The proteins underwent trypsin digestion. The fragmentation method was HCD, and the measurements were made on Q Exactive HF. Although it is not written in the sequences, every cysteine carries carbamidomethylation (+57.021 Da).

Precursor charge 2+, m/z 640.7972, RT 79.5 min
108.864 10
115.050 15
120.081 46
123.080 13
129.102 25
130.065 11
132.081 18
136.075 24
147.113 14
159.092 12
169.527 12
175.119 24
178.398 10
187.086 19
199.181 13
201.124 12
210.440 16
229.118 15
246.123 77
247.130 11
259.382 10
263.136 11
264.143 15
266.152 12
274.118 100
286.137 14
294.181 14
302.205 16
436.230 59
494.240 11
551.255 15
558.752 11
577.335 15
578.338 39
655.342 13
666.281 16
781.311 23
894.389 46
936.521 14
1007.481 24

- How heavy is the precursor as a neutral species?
  The calculation (m/z − 1.00728) × 2 returns 1279.580 Da.

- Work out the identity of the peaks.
  GG internal 115.050
immonium F 120.081
immonium W 159.092
y1 175.119
LD-CO internal 201.124
LD internal 229.118
a2 246.123
b2 274.118
y4 436.230
y5 551.255
y6 666.281
y7 781.311
y8 894.389
y9 1007.481

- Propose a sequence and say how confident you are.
  SWLLDDDGGFR
Confidence in the match: 99%
Alternative assignments: -

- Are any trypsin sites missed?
  No missed sites.

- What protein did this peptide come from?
  thioredoxin-disulfide reductase (NADPH) (PHATRDRAFT_51055, B7G326), residues 52 to 62.